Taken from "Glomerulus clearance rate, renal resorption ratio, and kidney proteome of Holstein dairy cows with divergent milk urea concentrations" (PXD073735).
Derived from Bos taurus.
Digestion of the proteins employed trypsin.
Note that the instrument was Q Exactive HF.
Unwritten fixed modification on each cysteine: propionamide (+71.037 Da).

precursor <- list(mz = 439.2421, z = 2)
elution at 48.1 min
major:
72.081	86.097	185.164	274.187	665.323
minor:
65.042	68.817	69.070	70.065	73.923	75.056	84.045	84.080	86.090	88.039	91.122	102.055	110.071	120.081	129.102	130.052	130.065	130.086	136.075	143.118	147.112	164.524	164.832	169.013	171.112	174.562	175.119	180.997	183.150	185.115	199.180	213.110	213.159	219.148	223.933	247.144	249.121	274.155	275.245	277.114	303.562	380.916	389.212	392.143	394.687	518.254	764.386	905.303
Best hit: IVFEDVR (prob. 0.99)
Modified residues: none
Molecular formula: C40H64N10O12
Precursor mass error: -1.0 ppm
Share of listed intensity explained: 74%
Taxon: Bos taurus
Measured neutral mass: 876.470 Da
Stretches of unproven order: none
Fragment assignments: Imm-L/I (86.097); a2 (185.164); y2 (274.187); y5 (665.323); Imm-V (72.081); Imm-F (120.081); b2 (213.159); y1 (175.119); y4 (518.254); y3 (389.212); y6 (764.386); internal-FED (392.143); Imm-E (102.055); internal-VF-CO (219.148); Imm-D (88.039); internal-VF (247.144); Imm-E-H2O (84.045)